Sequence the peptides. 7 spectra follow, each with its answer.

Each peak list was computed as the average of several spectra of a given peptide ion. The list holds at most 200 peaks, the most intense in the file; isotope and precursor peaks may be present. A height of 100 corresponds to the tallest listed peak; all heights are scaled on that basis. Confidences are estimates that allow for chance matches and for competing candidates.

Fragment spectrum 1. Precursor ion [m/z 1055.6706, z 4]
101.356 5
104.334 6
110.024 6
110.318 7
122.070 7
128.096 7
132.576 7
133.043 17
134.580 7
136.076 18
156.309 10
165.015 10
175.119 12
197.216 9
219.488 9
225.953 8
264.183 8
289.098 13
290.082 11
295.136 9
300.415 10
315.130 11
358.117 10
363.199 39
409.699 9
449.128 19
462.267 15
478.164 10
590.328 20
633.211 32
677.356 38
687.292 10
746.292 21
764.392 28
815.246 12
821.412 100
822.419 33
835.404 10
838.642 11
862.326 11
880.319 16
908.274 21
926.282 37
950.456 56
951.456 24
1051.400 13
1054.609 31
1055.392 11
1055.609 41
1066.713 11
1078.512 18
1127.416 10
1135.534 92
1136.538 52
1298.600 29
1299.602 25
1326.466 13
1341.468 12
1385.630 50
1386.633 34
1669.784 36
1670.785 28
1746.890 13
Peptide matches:
1. C(+57.02)ETSC(+57.02)C(+57.02)QPSC(+57.02)C(+57.02)QISSC(+57.02)GTGC(+57.02)GIGGGISYGQEGSSGAVSTR	90%
Mods: carbamidomethylation on C1, carbamidomethylation on C5, carbamidomethylation on C6, carbamidomethylation on C10, carbamidomethylation on C11, carbamidomethylation on C16 and carbamidomethylation on C20 | Species: Homo sapiens
Peak labels: a(1) (133.04); imm. Y (136.08); y(1) (175.12); internal-C(+57.02)Q (289.10); b(2) (290.08); internal-GQE (315.13); y(3) (363.20); internal-C(+57.02)C(+57.02)Q (449.13); y(4) (462.27); b(4) (478.16); y(6) (590.33); internal-PSC(+57.02)C(+57.02)Q (633.21); y(7) (677.36); internal-PSC(+57.02)C(+57.02)QI (746.29); y(8) (764.39); y(9) (821.41); y(9) iso1 (822.42); y(18)^2 (835.40); b(7)-H2O (908.27); b(7) (926.28); y(10) (950.46); y(10) iso1 (951.46); y(11) (1078.51); y(12) (1135.53); y(12) iso1 (1136.54); y(13) (1298.60); y(13) iso1 (1299.60); y(14) (1385.63); y(14) iso1 (1386.63); y(18) (1669.78); y(18) iso1 (1670.79)

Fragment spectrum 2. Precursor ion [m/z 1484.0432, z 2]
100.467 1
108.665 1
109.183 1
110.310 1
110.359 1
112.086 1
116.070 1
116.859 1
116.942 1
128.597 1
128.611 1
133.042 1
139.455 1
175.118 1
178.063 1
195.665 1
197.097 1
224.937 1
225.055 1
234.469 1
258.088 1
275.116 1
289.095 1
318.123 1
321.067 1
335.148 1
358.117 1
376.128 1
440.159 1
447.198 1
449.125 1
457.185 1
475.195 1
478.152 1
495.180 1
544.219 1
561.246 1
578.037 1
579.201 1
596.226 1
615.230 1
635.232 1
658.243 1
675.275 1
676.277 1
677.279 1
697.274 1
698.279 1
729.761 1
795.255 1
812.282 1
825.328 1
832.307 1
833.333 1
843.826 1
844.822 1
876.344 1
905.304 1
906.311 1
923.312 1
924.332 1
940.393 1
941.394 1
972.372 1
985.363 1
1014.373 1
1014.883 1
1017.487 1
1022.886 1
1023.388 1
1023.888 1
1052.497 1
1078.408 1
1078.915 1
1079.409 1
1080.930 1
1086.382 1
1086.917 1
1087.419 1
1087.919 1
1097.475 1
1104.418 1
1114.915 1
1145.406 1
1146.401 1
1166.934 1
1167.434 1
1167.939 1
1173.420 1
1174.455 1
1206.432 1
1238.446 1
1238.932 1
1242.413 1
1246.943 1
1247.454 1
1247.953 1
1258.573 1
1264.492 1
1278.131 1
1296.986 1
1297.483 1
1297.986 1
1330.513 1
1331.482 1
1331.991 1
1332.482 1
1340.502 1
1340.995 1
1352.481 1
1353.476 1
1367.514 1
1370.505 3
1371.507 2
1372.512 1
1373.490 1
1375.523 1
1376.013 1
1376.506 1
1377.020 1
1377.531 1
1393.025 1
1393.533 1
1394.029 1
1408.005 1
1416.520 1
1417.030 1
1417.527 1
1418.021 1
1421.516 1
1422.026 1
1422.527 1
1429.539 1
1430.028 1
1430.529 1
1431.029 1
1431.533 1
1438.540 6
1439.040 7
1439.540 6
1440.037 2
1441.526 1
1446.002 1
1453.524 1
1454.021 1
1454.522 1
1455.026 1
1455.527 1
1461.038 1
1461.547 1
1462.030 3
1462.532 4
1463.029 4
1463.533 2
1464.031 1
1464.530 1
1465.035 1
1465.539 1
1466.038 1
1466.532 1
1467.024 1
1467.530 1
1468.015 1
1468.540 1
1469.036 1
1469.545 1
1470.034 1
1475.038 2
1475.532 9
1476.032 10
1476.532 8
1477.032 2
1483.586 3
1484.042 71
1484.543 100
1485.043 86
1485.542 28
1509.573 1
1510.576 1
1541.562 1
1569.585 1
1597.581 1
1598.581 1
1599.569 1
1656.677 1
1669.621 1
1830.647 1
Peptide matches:
1. C(+57.02)QSVC(+57.02)C(+57.02)QPTC(+57.02)C(+57.02)RPQC(+57.02)C(+57.02)QTTC(+57.02)C(+57.02)R	99%
Mods: carbamidomethylation on C1, carbamidomethylation on C5, carbamidomethylation on C6, carbamidomethylation on C10, carbamidomethylation on C11, carbamidomethylation on C15, carbamidomethylation on C16, carbamidomethylation on C20 and carbamidomethylation on C21 | Species: Homo sapiens
Peak labels: imm. R-NH3 (112.09); a(1) (133.04); y(1) (175.12); b(2) (289.10); y(2)-NH3 (318.12); internal-C(+57.02)C(+57.02) (321.07); y(2) (335.15); b(3)-H2O (358.12); b(3) (376.13); a(4) (447.20); internal-C(+57.02)C(+57.02)Q (449.13); b(4)-H2O (457.19); b(4) (475.20); y(3)-NH3 (478.15); y(3) (495.18); y(4)-NH3 (579.20); y(4) (596.23); b(5) (635.23); internal-PTC(+57.02)C(+57.02)R (675.28); internal-PTC(+57.02)C(+57.02)R iso1 (676.28); internal-PTC(+57.02)C(+57.02)R iso2 (677.28); y(5) (697.27); y(5) iso1 (698.28); b(6) (795.26); y(6) (825.33); y(12)^2 (843.83); b(7)-H2O (905.30); b(7)-H2O iso1 (906.31); b(7) (923.31); y(7) (985.36); y(15)-NH3^2 (1014.37); y(15)-NH3^2 iso1 (1014.88); y(15)^2 (1022.89); y(15)^2 iso1 (1023.39); y(15)^2 iso2 (1023.89); y(16)-NH3^2 (1078.41); y(16)-NH3^2 iso1 (1078.92); y(16)-NH3^2 iso2 (1079.41); y(16)^2 (1086.92); y(16)^2 iso1 (1087.42); y(16)^2 iso2 (1087.92); y(8) (1145.41); y(8) iso1 (1146.40); y(17)^2 (1166.93); y(17)^2 iso1 (1167.43); y(17)^2 iso2 (1167.94); y(18)-NH3^2 (1238.45); y(18)-NH3^2 iso1 (1238.93); y(18)^2 (1246.94); y(18)^2 iso1 (1247.45); y(18)^2 iso2 (1247.95); y(20)-NH3^2 (1331.48); y(20)-NH3^2 iso1 (1331.99); y(20)-NH3^2 iso2 (1332.48); y(10)-H2O (1352.48); y(10)-NH3 (1353.48); y(10) (1370.51); y(10) iso1 (1371.51); y(10) iso2 (1372.51); parent-H2O^2 (1475.04); parent-NH3^2 (1475.53); parent-NH3^2 iso1 (1476.03); parent-NH3^2 iso2 (1476.53); parent-NH3^2 iso3 (1477.03); parent^2 (1484.04); parent^2 iso1 (1484.54); parent^2 iso2 (1485.04); parent^2 iso3 (1485.54); y(11)-NH3 (1509.57); y(11)-NH3 iso1 (1510.58); a(12) (1569.59); b(12) (1597.58); b(12) iso1 (1598.58); b(12) iso2 (1599.57); y(12)-NH3 (1669.62)

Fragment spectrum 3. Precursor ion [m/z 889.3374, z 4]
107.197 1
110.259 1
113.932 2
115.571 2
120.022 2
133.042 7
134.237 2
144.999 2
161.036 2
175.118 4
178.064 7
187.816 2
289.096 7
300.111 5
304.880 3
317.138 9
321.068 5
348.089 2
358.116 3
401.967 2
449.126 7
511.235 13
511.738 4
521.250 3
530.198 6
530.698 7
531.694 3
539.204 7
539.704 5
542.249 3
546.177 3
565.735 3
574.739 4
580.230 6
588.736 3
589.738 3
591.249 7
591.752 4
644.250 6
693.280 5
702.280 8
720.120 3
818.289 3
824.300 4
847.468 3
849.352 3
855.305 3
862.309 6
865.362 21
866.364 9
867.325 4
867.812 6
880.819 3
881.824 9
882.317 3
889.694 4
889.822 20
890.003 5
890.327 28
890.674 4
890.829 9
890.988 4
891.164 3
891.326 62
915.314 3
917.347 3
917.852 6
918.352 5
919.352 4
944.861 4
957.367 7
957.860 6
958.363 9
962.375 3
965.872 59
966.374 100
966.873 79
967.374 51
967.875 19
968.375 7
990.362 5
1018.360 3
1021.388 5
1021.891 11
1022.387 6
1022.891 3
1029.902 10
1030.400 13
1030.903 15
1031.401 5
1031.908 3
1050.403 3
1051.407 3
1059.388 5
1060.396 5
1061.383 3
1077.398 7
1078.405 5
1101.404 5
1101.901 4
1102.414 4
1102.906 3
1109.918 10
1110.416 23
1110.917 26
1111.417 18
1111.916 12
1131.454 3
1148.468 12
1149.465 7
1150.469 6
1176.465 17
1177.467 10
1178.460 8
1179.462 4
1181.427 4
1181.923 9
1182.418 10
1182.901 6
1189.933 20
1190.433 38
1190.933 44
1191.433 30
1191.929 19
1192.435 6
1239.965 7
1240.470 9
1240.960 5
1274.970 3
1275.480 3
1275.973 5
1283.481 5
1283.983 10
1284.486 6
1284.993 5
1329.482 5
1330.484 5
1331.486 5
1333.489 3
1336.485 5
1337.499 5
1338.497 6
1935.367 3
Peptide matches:
1. C(+57.02)RPQC(+57.02)C(+57.02)QSVC(+57.02)C(+57.02)QPTC(+57.02)SRPSC(+57.02)C(+57.02)QTTC(+57.02)C(+57.02)R	99%
Mods: carbamidomethylation on C1, carbamidomethylation on C5, carbamidomethylation on C6, carbamidomethylation on C10, carbamidomethylation on C11, carbamidomethylation on C15, carbamidomethylation on C20, carbamidomethylation on C21, carbamidomethylation on C25 and carbamidomethylation on C26 | Species: Homo sapiens
Peak labels: a(1) (133.04); y(1) (175.12); b(2)-NH3 (300.11); b(2) (317.14); internal-QC(+57.02)C(+57.02) (449.13); b(8)-H2O^2 (530.20); b(8)-H2O^2 iso1 (530.70); b(8)^2 (539.20); b(8)^2 iso1 (539.70); b(4) (542.25); internal-PQC(+57.02)C(+57.02) (546.18); b(9)-NH3^2 (580.23); b(9)^2 (588.74); y(15)^3 (644.25); b(5) (702.28); b(6) (862.31); y(14)^2 (917.35); y(14)^2 iso1 (917.85); y(14)^2 iso2 (918.35); y(15)-NH3^2 (957.37); y(15)-NH3^2 iso1 (957.86); y(15)-NH3^2 iso2 (958.36); a(7) (962.38); y(15)^2 (965.87); y(15)^2 iso1 (966.37); y(15)^2 iso2 (966.87); y(15)^2 iso3 (967.37); b(7) (990.36); y(16)-NH3^2 (1021.39); y(16)-NH3^2 iso1 (1021.89); y(16)-NH3^2 iso2 (1022.39); y(16)-NH3^2 iso3 (1022.89); y(16)^2 (1029.90); y(16)^2 iso1 (1030.40); y(16)^2 iso2 (1030.90); y(16)^2 iso3 (1031.40); b(8)-H2O (1059.39); b(8)-H2O iso1 (1060.40); b(8)-H2O iso2 (1061.38); b(8) (1077.40); b(8) iso1 (1078.41); y(17)-NH3^2 (1101.40); y(17)-NH3^2 iso1 (1101.90); y(17)-NH3^2 iso2 (1102.41); y(17)-NH3^2 iso3 (1102.91); y(17)^2 (1109.92); y(17)^2 iso1 (1110.42); y(17)^2 iso2 (1110.92); y(17)^2 iso3 (1111.42); a(9) (1148.47); a(9) iso1 (1149.47); a(9) iso2 (1150.47); b(9) (1176.47); b(9) iso1 (1177.47); b(9) iso2 (1178.46); b(9) iso3 (1179.46); y(18)-NH3^2 (1181.43); y(18)-NH3^2 iso1 (1181.92); y(18)-NH3^2 iso2 (1182.42); y(18)-NH3^2 iso3 (1182.90); y(18)^2 (1189.93); y(18)^2 iso1 (1190.43); y(18)^2 iso2 (1190.93); y(18)^2 iso3 (1191.43); y(10) (1329.48); y(10) iso1 (1330.48); y(10) iso2 (1331.49); b(10) (1336.49); b(10) iso1 (1337.50); y(21)-NH3^2 (1338.50)

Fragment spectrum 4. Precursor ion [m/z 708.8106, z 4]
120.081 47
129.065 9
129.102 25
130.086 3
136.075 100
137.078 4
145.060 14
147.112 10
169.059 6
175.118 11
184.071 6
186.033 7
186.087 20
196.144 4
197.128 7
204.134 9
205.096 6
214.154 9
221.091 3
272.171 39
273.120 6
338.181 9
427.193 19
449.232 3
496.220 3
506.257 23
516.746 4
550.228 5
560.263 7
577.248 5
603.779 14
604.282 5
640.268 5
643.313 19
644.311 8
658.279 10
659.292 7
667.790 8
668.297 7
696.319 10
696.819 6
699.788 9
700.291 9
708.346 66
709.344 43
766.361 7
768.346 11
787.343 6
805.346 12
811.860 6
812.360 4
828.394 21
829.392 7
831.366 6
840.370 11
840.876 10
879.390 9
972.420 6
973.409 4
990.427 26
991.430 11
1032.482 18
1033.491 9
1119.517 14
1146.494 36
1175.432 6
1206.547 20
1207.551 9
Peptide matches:
1. PGSGQSSGFGQYGSGSGQSSGFGQHGSGTGK	99%
Mods: none | Species: Homo sapiens
Peak labels: imm. F (120.08); y(1)-H2O (129.10); y(1)-NH3 (130.09); imm. Y (136.08); imm. Y iso1 (137.08); internal-GS (145.06); y(1) (147.11); internal-GQ (186.09); y(2) (204.13); internal-GF (205.10); internal-YG (221.09); internal-SGQ (273.12); b(5) (427.19); y(5) (449.23); internal-FGQY (496.22); y(6) (506.26); y(11)^2 (516.75); y(12)^2 (560.26); y(13)^2 (603.78); y(13)^2 iso1 (604.28); b(8)-H2O (640.27); y(7) (643.31); y(7) iso1 (644.31); b(8) (658.28); y(14)-NH3^2 (659.29); y(15)^2 (696.32); y(15)^2 iso1 (696.82); y(17)^2 (768.35); b(9)-H2O (787.34); b(9) (805.35); y(18)^2 (811.86); y(18)^2 iso1 (812.36); y(9) (828.39); y(9) iso1 (829.39); y(19)-H2O^2 (831.37); y(19)^2 (840.37); y(19)^2 iso1 (840.88); b(11)-H2O (972.42); b(11)-NH3 (973.41); b(11) (990.43); b(11) iso1 (991.43); y(11) (1032.48); y(11) iso1 (1033.49); y(12) (1119.52); y(13) (1206.55); y(13) iso1 (1207.55)

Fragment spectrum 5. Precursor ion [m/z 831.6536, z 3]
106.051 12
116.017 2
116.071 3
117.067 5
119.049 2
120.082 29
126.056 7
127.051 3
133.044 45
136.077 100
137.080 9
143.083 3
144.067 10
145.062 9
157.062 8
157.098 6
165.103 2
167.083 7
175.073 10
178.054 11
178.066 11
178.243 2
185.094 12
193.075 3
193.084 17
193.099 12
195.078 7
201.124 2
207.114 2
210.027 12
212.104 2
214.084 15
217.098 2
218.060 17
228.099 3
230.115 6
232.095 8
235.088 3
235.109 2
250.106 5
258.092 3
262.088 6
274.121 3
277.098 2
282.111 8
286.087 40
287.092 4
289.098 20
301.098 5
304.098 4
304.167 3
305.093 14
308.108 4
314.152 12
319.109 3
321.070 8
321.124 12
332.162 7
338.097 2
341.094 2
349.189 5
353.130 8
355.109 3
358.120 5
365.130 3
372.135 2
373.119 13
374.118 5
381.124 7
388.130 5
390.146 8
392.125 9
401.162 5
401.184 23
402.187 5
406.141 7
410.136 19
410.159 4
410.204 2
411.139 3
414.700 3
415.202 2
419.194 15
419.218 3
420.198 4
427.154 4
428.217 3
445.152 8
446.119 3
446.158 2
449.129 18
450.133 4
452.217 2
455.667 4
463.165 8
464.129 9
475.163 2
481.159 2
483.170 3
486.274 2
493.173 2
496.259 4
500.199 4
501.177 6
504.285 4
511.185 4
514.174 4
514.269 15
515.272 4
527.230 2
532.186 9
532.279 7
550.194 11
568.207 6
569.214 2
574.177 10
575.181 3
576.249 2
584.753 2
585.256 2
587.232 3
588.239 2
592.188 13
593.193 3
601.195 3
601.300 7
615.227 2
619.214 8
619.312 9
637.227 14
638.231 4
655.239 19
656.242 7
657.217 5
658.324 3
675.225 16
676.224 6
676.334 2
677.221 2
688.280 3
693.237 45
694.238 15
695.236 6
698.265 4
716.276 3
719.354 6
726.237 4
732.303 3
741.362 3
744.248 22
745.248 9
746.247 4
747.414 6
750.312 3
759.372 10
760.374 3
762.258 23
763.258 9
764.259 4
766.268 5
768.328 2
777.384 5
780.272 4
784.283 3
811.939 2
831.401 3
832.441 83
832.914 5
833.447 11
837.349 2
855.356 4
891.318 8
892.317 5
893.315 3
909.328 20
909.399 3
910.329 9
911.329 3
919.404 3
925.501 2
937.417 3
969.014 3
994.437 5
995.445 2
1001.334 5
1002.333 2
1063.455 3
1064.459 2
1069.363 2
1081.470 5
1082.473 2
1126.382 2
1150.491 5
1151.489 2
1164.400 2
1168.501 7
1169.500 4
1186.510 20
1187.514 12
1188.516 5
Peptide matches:
1. (+42.01)-TC(+57.02)C(+57.02)QTSFC(+57.02)GYPSFSISGTC(+57.02)GSS	99%
Mods: acetylation on the N-terminus, carbamidomethylation on C2, carbamidomethylation on C3, carbamidomethylation on C8 and carbamidomethylation on C19 | Species: Homo sapiens
Peak labels: y(1) (106.05); a(1) (116.07); internal-SG-CO (117.07); imm. F (120.08); internal-SG-H2O (127.05); imm. C(cam) (133.04); imm. Y (136.08); imm. Y iso1 (137.08); b(1) (144.07); internal-SG (145.06); internal-PS-CO (157.10); internal-PS-H2O (167.08); y(2)-H2O (175.07); internal-PS (185.09); y(2) (193.08); internal-SI (201.12); internal-SF-CO (207.11); internal-QT-H2O (212.10); internal-SF-H2O (217.10); internal-C(+57.02)G (218.06); internal-QT (230.12); y(3)-H2O (232.10); internal-SF (235.11); y(3) (250.11); internal-TC(+57.02) (262.09); b(2)-H2O (286.09); b(2)-H2O iso1 (287.09); internal-C(+57.02)Q (289.10); internal-GTC(+57.02)-H2O (301.10); b(2) (304.10); internal-C(+57.02)GS (305.09); internal-FC(+57.02) (308.11); internal-PSF-H2O (314.15); internal-GTC(+57.02) (319.11); internal-C(+57.02)C(+57.02) (321.07); internal-PSF (332.16); internal-FC(+57.02)G (365.13); internal-C(+57.02)QT-H2O (372.14); internal-C(+57.02)GY (381.12); internal-C(+57.02)QT (390.15); y(4)-H2O (392.13); internal-SGTC(+57.02) (406.14); y(4) (410.14); y(4) iso1 (411.14); internal-PSFS (419.19); internal-PSFS iso1 (420.20); b(3)-H2O (446.12); internal-C(+57.02)C(+57.02)Q (449.13); internal-C(+57.02)C(+57.02)Q iso1 (450.13); b(3) (464.13); y(5)-H2O (493.17); y(5) (511.19); internal-PSFSI (532.28); y(6)-H2O (550.19); y(6) (568.21); y(6) iso1 (569.21); b(4)-H2O (574.18); b(4)-H2O iso1 (575.18); b(4) (592.19); b(4) iso1 (593.19); internal-PSFSIS (619.31); y(7)-H2O (637.23); y(7)-H2O iso1 (638.23); y(7) (655.24); y(7) iso1 (656.24); b(5)-H2O (675.23); b(5)-H2O iso1 (676.22); b(5)-H2O iso2 (677.22); b(5) (693.24); b(5) iso1 (694.24); b(5) iso2 (695.24); y(8)-H2O (750.31); b(6)-H2O (762.26); b(6)-H2O iso1 (763.26); b(6)-H2O iso2 (764.26); y(8) (768.33); b(6) (780.27); y(9)-H2O (837.35); y(9) (855.36); b(7)-H2O (909.33); b(7)-H2O iso1 (910.33); b(7)-H2O iso2 (911.33); b(8)-H2O (1069.36); b(9)-H2O (1126.38); y(12)-H2O (1168.50); y(12)-H2O iso1 (1169.50); y(12) (1186.51); y(12) iso1 (1187.51); y(12) iso2 (1188.52)

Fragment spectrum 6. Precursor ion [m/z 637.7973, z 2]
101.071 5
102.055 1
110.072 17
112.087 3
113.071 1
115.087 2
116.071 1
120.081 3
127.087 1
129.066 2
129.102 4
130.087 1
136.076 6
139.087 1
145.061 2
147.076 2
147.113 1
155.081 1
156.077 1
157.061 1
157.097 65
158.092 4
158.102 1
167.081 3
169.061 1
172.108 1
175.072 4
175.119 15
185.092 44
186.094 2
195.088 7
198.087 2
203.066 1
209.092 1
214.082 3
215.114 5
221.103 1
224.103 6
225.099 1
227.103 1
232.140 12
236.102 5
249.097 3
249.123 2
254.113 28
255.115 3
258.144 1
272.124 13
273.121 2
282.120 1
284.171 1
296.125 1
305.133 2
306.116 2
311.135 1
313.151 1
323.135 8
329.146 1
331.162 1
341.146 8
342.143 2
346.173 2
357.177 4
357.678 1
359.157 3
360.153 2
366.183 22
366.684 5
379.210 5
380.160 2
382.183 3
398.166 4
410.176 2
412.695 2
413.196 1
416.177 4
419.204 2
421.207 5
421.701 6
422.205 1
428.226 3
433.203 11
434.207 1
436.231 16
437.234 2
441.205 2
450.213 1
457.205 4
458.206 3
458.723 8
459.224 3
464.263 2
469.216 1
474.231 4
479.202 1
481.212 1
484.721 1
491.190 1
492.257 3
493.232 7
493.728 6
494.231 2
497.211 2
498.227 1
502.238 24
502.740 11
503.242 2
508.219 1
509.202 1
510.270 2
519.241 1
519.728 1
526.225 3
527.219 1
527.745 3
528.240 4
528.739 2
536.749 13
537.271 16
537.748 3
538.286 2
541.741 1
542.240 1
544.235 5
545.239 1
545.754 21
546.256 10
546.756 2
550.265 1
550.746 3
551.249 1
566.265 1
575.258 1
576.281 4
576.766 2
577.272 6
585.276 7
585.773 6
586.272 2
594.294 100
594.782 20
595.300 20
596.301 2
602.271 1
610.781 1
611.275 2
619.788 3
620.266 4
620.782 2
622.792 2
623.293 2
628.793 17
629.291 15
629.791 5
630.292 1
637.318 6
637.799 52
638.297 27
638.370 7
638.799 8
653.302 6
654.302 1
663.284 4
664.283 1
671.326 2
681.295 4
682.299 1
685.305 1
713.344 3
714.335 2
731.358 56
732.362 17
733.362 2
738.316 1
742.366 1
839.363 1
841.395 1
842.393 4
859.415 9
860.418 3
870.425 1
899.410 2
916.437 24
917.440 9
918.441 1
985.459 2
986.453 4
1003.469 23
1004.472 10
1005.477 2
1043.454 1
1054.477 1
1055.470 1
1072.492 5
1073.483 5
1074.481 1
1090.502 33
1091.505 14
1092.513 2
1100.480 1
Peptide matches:
1. SPSSGQHGTGFGR	99%
Mods: none | Species: Homo sapiens
Peak labels: imm. Q (101.07); imm. H (110.07); imm. R-NH3 (112.09); imm. F (120.08); internal-SG (145.06); internal-SS-CO (147.08); internal-SS-H2O (157.06); a(2) (157.10); y(1)-NH3 (158.09); a(2) iso1 (158.10); b(2)-H2O (167.08); internal-SS (175.07); y(1) (175.12); b(2) (185.09); b(2) iso1 (186.09); internal-HG (195.09); y(2)-NH3 (215.11); y(2) (232.14); b(3)-H2O (254.11); b(3)-H2O iso1 (255.12); b(3) (272.12); internal-SGQ (273.12); internal-PSSG (329.15); a(4) (331.16); y(7)-H2O^2 (357.18); y(7)-H2O^2 iso1 (357.68); b(4) (359.16); internal-SSGQ (360.15); y(7)^2 (366.18); y(7)^2 iso1 (366.68); y(3) (379.21); b(5)-H2O (398.17); internal-SGQH (410.18); b(5) (416.18); y(4)-NH3 (419.20); y(8)-H2O^2 (421.21); y(8)-NH3^2 (421.70); y(8)-NH3^2 iso1 (422.21); y(4) (436.23); y(4) iso1 (437.23); y(9)-NH3^2 (450.21); internal-PSSGQ (457.21); y(9)^2 (458.72); y(9)^2 iso1 (459.22); y(10)-H2O^2 (493.23); y(10)-H2O^2 iso1 (493.73); y(10)-H2O^2 iso2 (494.23); y(10)^2 (502.24); y(10)^2 iso1 (502.74); y(10)^2 iso2 (503.24); b(6)-H2O (526.23); y(11)-H2O^2 (536.75); b(12)-H2O^2 (541.74); b(12)-H2O^2 iso1 (542.24); b(6) (544.24); b(6) iso1 (545.24); y(11)^2 (545.75); y(11)^2 iso1 (546.26); y(11)^2 iso2 (546.76); b(12)^2 (550.75); b(12)^2 iso1 (551.25); y(6)-NH3 (577.27); y(12)-H2O^2 (585.28); y(12)-H2O^2 iso1 (585.77); y(12)-H2O^2 iso2 (586.27); y(6) (594.29); y(6) iso1 (595.30); y(6) iso2 (596.30); parent-H2O^2 (628.79); parent-H2O^2 iso1 (629.29); parent-H2O^2 iso2 (629.79); parent-H2O^2 iso3 (630.29); parent^2 (637.80); parent^2 iso1 (638.30); parent^2 iso2 (638.80); a(7) (653.30); a(7) iso1 (654.30); b(7)-H2O (663.28); b(7)-H2O iso1 (664.28); b(7) (681.30); b(7) iso1 (682.30); y(7)-H2O (713.34); y(7)-NH3 (714.34); y(7) (731.36); y(7) iso1 (732.36); y(7) iso2 (733.36); b(8) (738.32); b(9) (839.36); y(8)-NH3 (842.39); y(8) (859.42); y(8) iso1 (860.42); y(9)-NH3 (899.41); y(9) (916.44); y(9) iso1 (917.44); y(9) iso2 (918.44); y(10)-H2O (985.46); y(10) (1003.47); y(10) iso1 (1004.47); y(10) iso2 (1005.48); b(11) (1043.45); y(11)-H2O (1072.49); y(11)-H2O iso1 (1073.48); y(11)-H2O iso2 (1074.48); y(11) (1090.50); y(11) iso1 (1091.51); y(11) iso2 (1092.51); b(12) (1100.48)

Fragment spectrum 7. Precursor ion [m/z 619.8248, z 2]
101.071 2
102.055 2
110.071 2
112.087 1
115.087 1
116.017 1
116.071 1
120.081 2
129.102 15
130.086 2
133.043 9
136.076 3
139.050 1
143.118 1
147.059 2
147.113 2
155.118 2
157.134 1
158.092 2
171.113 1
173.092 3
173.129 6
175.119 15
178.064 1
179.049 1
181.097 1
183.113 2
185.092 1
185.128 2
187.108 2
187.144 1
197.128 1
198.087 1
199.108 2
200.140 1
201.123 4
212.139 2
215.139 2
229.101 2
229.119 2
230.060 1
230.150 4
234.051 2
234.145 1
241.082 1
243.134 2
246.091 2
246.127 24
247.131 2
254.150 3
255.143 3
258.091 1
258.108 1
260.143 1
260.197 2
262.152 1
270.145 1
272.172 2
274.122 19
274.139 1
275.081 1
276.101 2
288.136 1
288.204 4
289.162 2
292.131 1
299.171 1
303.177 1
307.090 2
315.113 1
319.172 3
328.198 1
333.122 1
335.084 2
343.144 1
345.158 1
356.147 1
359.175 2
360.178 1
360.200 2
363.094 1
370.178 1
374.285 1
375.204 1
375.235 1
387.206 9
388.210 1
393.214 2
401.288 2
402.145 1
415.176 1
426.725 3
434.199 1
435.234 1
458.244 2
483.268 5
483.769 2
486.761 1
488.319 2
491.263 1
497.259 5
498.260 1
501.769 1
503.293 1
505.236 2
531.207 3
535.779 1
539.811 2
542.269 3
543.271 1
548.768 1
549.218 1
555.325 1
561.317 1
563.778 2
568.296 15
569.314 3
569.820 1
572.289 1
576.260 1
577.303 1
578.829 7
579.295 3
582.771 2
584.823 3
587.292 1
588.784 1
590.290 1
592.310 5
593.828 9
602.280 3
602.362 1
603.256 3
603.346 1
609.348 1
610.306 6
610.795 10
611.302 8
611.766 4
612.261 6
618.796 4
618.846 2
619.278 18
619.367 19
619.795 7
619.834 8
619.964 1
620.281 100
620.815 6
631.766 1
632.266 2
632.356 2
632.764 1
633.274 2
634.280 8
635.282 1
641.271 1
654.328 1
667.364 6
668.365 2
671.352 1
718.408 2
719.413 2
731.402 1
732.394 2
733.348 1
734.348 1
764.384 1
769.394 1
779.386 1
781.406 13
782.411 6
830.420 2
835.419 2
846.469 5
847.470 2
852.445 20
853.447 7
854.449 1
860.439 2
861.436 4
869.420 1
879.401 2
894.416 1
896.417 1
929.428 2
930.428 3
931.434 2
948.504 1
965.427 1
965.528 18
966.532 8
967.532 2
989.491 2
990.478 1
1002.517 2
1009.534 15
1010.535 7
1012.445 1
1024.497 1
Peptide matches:
1. C(+57.02)LLANVAHANR	99%
Mods: carbamidomethylation on C1
Peak labels: imm. H (110.07); imm. R-NH3 (112.09); a(1) (133.04); internal-VA-CO (143.12); internal-LA-CO (157.13); y(1)-NH3 (158.09); internal-VA (171.11); y(1) (175.12); internal-LA (185.13); a(2) (246.13); a(2) iso1 (247.13); b(2) (274.12); y(2) (289.16); internal-LAN (299.17); y(3) (360.20); b(3) (387.21); b(3) iso1 (388.21); y(8)^2 (426.73); b(4) (458.24); y(9)^2 (483.27); y(9)^2 iso1 (483.77); y(4) (497.26); y(4) iso1 (498.26); y(10)^2 (539.81); y(5) (568.30); b(5) (572.29); parent^2 (619.83); b(6)-NH3 (654.33); y(6) (667.36); y(6) iso1 (668.37); b(6) (671.35); y(7)-NH3 (764.38); y(7) (781.41); y(7) iso1 (782.41); y(8)-NH3 (835.42); y(8) (852.45); y(8) iso1 (853.45); y(8) iso2 (854.45); b(8)-H2O (861.44); y(9)-NH3 (948.50); y(9) (965.53); y(9) iso1 (966.53); y(9) iso2 (967.53)

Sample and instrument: The biological material was derived from Homo sapiens. For these spectra the fragmentation method was HCD.